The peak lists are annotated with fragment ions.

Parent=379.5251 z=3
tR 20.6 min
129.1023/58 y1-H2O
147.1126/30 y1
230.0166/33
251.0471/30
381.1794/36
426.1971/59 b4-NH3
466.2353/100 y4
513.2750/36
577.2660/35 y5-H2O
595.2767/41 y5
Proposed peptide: KGEQVETM(+15.99)AK
Reliability: probable, 90%
Calculated monoisotopic mass: 1135.5543 Da
Precursor mass error: -0.7 ppm
Cleavages seen: 3 of 9
Protein: DNA-binding protein H-NS-like N-terminal domain-containing protein (VC_0070, Q9KVR9)
Residues: 66-75
Species: Vibrio cholerae
Measured neutral mass: 1135.553 Da

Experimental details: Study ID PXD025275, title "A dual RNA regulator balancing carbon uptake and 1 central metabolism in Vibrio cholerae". The sample was taken from Vibrio cholerae O1 biovar El Tor str. N16961. Experimental condition: material: cell lysate immunoprecipitate; genotype: wild type with SPA-tagged vcdP over-expression plasmid; treatment: anti-FLAG pull-down; medium: LB; time: mid-log phase. Proteins were cut into peptides with trypsin. Fragmentation by HCD; spectra measured on Q Exactive Plus.